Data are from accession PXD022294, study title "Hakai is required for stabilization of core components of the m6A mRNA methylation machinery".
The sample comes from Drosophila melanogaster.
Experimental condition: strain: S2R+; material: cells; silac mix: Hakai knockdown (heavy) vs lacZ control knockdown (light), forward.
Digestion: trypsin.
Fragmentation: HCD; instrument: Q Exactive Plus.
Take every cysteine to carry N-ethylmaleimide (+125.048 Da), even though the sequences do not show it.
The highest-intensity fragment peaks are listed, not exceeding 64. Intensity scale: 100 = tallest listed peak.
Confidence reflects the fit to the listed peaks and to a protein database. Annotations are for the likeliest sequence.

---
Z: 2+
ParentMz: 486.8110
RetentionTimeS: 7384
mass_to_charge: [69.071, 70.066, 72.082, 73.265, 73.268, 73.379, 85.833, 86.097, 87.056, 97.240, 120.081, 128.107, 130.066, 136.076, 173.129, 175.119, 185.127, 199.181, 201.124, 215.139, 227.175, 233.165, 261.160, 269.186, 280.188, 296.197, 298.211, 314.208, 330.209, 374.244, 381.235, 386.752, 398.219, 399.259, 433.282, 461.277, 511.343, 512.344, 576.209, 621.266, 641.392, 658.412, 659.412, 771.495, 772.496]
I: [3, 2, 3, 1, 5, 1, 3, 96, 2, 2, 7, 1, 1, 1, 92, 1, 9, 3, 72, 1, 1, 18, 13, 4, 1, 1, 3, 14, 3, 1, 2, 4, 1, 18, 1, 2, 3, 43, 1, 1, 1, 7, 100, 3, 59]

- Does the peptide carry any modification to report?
  Yes: a heavy SILAC label on R8.

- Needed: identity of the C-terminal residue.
  The residue is arginine (R).

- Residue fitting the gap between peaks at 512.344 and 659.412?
  The step is 147.068; phenylalanine (F) has residue mass 147.068 and matches it.

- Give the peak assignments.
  {"y1": 185.127, "y2": 298.211, "y3": 399.259, "y4": 512.344, "y5": 659.412, "y5++": 330.209, "y6": 772.496, "y6++": 386.752, "b2": 201.124, "b3": 314.208, "b4": 461.277, "b3-H2O": 296.197, "a2": 173.129, "a4": 433.282, "LI-CO internal": 199.181, "IT internal": 215.139, "LI internal": 227.175, "IF-CO internal": 233.165, "IF internal": 261.160, "LIF internal": 374.244, "imm L/I": 86.097, "imm F": 120.081}

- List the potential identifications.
  SLIFITLR(+10.01), confident

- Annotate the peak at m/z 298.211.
  m/z 298.211, ion y2, the last 2 residues (LR), charge 1+.

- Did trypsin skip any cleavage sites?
  Count: 0.

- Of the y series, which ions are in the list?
  y1, y2, y3, y4, y5 and y6.

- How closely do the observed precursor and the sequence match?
  Expected m/z 486.8094; deviation +3.2 ppm.